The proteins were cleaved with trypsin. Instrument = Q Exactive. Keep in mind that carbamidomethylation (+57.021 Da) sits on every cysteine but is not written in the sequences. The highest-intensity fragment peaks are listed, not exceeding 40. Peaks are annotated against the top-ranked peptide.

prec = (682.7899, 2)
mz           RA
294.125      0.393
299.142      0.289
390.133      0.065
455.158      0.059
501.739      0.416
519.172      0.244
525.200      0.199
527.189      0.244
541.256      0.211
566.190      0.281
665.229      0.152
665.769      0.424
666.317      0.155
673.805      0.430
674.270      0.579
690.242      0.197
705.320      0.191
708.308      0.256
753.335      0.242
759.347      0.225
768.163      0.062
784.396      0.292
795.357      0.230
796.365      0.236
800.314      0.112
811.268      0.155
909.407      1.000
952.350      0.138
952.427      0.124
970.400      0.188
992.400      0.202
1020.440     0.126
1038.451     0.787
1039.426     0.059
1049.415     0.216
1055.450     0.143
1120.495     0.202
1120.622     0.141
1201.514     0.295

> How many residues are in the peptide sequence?
Peptide length = 11 residues.

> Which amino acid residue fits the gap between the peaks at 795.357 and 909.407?
The match is asparagine (N): gap 114.050, residue mass 114.043.

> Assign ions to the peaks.
666.317 y6, 795.357 y7 +E, 909.407 y8 +N, 1038.451 y9 +E, 1201.514 y10 +Y, 1020.440 y9-H2O, 299.142 a2, 796.365 y7 iso1

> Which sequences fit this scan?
{"YYENEEAAYGR": "99%"}

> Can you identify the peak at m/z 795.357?
The ion y7 gives the peak at m/z 795.357; it corresponds to the last 7 residues (EEAAYGR), charge 1+.

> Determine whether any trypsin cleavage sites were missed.
None were missed.